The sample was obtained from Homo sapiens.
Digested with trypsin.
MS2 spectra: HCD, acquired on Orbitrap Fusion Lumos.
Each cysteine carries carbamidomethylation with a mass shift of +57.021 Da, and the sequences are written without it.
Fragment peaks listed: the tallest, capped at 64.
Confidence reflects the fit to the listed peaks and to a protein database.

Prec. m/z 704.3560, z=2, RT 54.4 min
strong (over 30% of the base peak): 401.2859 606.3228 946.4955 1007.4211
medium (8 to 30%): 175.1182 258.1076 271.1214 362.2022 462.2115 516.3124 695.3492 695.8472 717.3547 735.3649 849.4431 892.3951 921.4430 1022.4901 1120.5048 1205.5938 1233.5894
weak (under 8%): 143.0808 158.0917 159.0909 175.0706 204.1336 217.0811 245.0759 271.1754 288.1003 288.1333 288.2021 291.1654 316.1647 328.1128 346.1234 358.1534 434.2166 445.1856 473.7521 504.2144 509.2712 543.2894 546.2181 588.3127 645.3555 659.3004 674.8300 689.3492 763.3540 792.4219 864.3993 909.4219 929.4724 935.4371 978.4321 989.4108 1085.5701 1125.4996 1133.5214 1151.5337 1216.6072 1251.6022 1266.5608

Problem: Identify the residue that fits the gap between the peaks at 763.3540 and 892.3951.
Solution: Delta = 129.0411; match: glutamate (E) (residue mass 129.0426).

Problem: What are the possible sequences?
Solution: SSMRPGFEDIIR
Confidence in the match: 0.99
Not ruled out: none

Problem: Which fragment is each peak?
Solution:
- 175.1182: y1
- 288.2021: y2
- 401.2859: y3
- 516.3124: y4
- 645.3555: y5
- 792.4219: y6
- 849.4431: y7
- 946.4955: y8
- 473.7521: y8++
- 175.0706: b2
- 462.2115: b4
- 763.3540: b7
- 892.3951: b8
- 1007.4211: b9
- 504.2144: b9++
- 1120.5048: b10
- 1233.5894: b11
- 158.0917: y1-NH3
- 271.1754: y2-NH3
- 929.4724: y8-NH3
- 1085.5701: y9-NH3
- 543.2894: y9-NH3++
- 1216.6072: y10-NH3
- 288.1003: b3-H2O
- 445.1856: b4-NH3
- 989.4108: b9-H2O
- 434.2166: a4
- 864.3993: a8
- 1205.5938: a11
- 695.3492: p-H2O++
- 695.8472: p-NH3++
- 217.0811: internal ED-CO
- 245.0759: internal ED
- 546.2181: internal PGFED
- 659.3004: internal PGFEDI
Probably mixed in: AADETWEPFASGK (2+, m/z 704.82): b2 143.0808, y2 204.1336, b3 258.1076, y3 291.1654, y4 362.2022, y5 509.2712, y6 606.3228, y7 735.3649, y8 921.4430, y9 1022.4901, y10 1151.5337, y11 1266.5608